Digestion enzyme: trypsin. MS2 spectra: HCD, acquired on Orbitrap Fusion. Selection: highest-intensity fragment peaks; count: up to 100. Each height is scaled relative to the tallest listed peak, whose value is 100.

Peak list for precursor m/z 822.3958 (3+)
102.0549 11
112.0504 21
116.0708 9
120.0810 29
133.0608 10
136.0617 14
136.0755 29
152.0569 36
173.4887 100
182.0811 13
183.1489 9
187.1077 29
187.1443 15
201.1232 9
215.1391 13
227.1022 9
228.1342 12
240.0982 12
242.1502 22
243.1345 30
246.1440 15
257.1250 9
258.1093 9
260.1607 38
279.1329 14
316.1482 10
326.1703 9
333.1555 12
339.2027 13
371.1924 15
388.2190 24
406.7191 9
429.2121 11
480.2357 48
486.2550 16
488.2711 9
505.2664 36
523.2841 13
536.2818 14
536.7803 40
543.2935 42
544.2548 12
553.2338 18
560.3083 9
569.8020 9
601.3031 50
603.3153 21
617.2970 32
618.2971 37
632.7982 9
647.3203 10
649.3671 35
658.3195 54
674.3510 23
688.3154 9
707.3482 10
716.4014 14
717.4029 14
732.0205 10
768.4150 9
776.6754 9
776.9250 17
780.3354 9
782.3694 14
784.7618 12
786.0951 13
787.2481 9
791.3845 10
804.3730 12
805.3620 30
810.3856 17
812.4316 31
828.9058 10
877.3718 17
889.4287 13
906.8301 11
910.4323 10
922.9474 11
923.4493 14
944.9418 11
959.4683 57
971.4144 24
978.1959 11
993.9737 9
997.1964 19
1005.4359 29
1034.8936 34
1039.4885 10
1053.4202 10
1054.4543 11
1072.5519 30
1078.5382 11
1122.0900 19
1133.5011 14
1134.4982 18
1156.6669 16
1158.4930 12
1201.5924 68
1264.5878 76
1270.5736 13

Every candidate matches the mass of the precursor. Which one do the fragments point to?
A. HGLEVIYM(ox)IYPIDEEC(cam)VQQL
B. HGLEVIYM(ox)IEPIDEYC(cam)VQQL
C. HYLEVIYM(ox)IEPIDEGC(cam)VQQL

Answer: B
Matched b and y fragment ions: 13 for A, 17 for B and 4 for C.

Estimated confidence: 0.99
Labelled peaks: 260.1607 -> y2 | 388.2190 -> y3 | 647.3203 -> y5 | 810.3856 -> y6 | 1054.4543 -> y8 | 1264.5878 -> y10 | 536.2818 -> b5 | 649.3671 -> b6 | 812.4316 -> b7 | 406.7191 -> b7^2 | 959.4683 -> b8 | 480.2357 -> b8^2 | 1072.5519 -> b9 | 536.7803 -> b9^2 | 1201.5924 -> b10 | 601.3031 -> b10^2 | 1039.4885 -> b17^2 | 242.1502 -> y2-18 | 243.1345 -> y2-17 | 371.1924 -> y3-17 | 326.1703 -> int(PID) | 505.2664 -> int(EVIY) | 553.2338 -> int(YM(ox)IE) | 102.0549 -> immonium E | 136.0755 -> immonium Y